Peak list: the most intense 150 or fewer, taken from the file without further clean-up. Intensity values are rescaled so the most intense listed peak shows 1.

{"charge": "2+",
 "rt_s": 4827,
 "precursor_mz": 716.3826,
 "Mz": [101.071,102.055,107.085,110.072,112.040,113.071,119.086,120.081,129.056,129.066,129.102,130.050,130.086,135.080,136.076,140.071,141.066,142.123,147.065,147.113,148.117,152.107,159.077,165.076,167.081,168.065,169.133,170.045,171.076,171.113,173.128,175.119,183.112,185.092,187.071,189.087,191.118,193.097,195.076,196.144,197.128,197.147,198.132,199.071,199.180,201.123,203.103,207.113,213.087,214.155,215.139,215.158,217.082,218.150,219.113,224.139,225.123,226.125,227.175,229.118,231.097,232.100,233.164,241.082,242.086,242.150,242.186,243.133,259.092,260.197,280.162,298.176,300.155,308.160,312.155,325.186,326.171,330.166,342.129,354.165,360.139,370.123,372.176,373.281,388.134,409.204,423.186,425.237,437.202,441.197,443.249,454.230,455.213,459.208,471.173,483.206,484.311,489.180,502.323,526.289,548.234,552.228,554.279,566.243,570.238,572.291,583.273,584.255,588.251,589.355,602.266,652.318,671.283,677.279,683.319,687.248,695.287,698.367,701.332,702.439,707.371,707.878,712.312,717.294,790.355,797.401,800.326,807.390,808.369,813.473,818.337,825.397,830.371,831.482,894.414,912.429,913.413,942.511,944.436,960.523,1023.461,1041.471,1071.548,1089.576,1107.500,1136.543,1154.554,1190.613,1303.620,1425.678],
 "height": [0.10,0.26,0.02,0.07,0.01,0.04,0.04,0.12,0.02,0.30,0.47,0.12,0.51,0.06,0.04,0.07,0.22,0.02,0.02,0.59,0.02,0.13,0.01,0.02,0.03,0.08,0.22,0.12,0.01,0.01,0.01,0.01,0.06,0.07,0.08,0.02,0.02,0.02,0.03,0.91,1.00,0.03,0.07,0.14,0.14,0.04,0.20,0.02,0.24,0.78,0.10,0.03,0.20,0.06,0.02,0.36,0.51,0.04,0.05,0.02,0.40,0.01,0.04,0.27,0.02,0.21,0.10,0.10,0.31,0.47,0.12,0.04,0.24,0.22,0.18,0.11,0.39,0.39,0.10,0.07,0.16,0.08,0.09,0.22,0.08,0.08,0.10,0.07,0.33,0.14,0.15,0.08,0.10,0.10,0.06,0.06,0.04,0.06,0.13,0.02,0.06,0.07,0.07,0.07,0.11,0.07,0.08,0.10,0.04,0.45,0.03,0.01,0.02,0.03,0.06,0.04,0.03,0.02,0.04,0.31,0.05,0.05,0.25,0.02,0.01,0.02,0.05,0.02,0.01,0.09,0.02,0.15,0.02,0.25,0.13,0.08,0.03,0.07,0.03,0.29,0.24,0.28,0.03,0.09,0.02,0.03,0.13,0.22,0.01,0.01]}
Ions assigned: 147.113 (y1+ +K), 260.197 (y2+ +I), 373.281 (y3+ +I), 502.323 (y4+ +E), 589.355 (y5+ +S), 702.439 (y6+ +L), 831.482 (y7+ +E), 960.523 (y8+ +E), 1089.576 (y9+ +E), 1190.613 (y10+ +T), 242.150 (b2+ +QL), 129.102 (y1-H2O+), 130.086 (y1-NH3+), 242.186 (y2-H2O+), 484.311 (y4-H2O+), 813.473 (y7-H2O+), 942.511 (y8-H2O+), 1071.548 (y9-H2O+), 224.139 (b2-H2O+), 225.123 (b2-NH3+), 325.186 (b3-H2O+), 326.171 (b3-NH3+), 454.230 (b4-H2O+), 455.213 (b4-NH3+), 583.273 (b5-H2O+), 584.255 (b5-NH3+), 712.312 (b6-H2O+), 825.397 (b7-H2O+), 912.429 (b8-H2O+), 913.413 (b8-NH3+), 1041.471 (b9-H2O+), 1154.554 (b10-H2O+), 101.071 (a1+), 214.155 (a2+), 707.371 (prec-H2O++), 173.128 (internal LS-CO), 183.112 (internal LS-H2O), 189.087 (internal SE-CO), 197.128 (internal LT-H2O), 199.071 (internal SE-H2O), 199.180 (internal II-CO), 201.123 (internal LS), 203.103 (internal TE-CO), 213.087 (internal TE-H2O), 215.139 (internal LT), 217.082 (internal SE), 227.175 (internal II), 231.097 (internal TE), 241.082 (internal EE-H2O), 243.133 (internal EL), 259.092 (internal EE), 312.155 (internal ELS-H2O), 330.166 (internal ELS), 342.129 (internal TEE-H2O), 354.165 (internal EEL-H2O), 360.139 (internal TEE), 370.123 (internal EEE-H2O), 372.176 (internal EEL), 388.134 (internal EEE), 443.249 (internal LSEI), 459.208 (internal EELS), 489.180 (internal TEEE), 102.055 (immonium E), 148.117 (y1+ isotope), 198.132 (internal LT-H2O isotope), 215.158 (a2+ isotope), 226.125 (b2-NH3+ isotope), 232.100 (internal TE isotope), 242.086 (internal EE-H2O isotope), 707.878 (prec-H2O++ isotope)
Proposed peptide: QLTEEELSEIIK
Conf.: very high
Modified residues: none | Molecular formula: C62H106N14O24 | Theoretical neutral mass: 1430.7504 Da | Mass error: +0.1 ppm | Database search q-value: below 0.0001

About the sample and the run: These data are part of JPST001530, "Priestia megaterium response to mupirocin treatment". This one is from Priestia megaterium NBRC 15308 = ATCC 14581. Proteomic analysis of Priestia megaterium cells on a Q Exactive mass spectrometer. Conditions of this sample: strain: NBRC 15308 (ATCC 14581). Digestion of the proteins employed trypsin. The measurements were made on Q Exactive.